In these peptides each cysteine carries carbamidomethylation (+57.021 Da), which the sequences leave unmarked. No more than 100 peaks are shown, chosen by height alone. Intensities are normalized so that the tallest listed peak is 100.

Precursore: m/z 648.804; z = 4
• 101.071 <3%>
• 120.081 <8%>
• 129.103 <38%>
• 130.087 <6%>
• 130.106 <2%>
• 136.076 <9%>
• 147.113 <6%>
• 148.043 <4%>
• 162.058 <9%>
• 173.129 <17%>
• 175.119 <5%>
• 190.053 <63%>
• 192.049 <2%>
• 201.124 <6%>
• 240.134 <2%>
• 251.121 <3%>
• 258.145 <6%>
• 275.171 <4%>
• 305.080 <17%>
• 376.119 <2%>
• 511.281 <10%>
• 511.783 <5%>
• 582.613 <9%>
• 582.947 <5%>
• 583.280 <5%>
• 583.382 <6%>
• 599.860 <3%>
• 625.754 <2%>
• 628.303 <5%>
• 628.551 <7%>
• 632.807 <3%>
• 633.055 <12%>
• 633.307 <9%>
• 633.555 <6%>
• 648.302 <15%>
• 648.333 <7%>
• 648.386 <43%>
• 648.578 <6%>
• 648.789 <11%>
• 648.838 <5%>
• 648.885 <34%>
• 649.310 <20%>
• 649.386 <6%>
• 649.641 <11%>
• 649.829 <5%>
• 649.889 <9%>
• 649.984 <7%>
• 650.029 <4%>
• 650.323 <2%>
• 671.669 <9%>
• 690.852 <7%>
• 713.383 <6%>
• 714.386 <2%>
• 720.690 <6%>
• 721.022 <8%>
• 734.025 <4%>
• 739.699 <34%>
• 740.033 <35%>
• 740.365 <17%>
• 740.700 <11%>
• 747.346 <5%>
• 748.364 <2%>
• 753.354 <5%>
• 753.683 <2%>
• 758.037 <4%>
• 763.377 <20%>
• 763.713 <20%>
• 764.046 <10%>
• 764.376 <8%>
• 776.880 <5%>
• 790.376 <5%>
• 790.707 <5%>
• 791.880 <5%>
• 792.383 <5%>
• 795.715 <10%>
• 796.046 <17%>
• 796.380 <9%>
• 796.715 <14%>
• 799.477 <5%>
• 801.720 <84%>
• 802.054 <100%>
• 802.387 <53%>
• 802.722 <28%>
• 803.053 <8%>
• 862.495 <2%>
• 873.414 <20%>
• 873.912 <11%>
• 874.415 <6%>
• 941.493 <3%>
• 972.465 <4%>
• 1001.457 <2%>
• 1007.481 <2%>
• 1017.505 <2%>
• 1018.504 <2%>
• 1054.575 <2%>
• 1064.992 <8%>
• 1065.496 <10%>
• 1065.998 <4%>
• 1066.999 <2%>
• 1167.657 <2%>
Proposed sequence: [Acetyl]-M[Oxidation]DAGFFRGTSAEQDNRFSNKQK
Match probability: 90%
Modified residues: acetylation on the N-terminus and oxidation on M1
Calculated mass: 2591.1823 Da
Share of listed intensity explained: 55%
Backbone bonds with an ion: 8 of 21
Protein match: Serine/arginine repetitive matrix protein 1 (SRRM1, Q8IYB3)
Position in protein: 1-22
Organism: Homo sapiens
Fragment annotation: 101.071 immonium Q, 120.081 immonium F, 129.103 y1-18, 130.087 y1-17, 130.106 y1-18 M+1, 147.113 y1, 162.058 a1, 190.053 b1, 258.145 y2-17, 275.171 y2, 305.080 b2, 376.119 b3, 511.281 y8^2, 511.783 y8^2 M+1, 632.807 p-64^4, 671.669 y17^3, 720.690 y18^3, 721.022 y18^3 M+1, 739.699 y19^3, 740.033 y19^3 M+1, 740.365 y19^3 M+2, 740.700 y19^3 M+3, 763.377 y20^3, 763.713 y20^3 M+1, 764.046 y20^3 M+2, 764.376 y20^3 M+3, 801.720 y21^3, 802.054 y21^3 M+1, 802.387 y21^3 M+2, 802.722 y21^3 M+3

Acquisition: This sample is of Homo sapiens origin. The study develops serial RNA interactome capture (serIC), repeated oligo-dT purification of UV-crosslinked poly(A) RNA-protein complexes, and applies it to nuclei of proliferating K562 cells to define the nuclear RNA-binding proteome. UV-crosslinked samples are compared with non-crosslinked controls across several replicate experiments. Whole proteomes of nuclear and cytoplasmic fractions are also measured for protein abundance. Conditions of this sample: strain: K562; material: nuclear fraction; extract: total protein; method: nanoLC-MS/MS Q Exactive Plus, data-dependent; fraction: unfractionated. Cleavage enzyme: trypsin. Precursor fragmentation: HCD.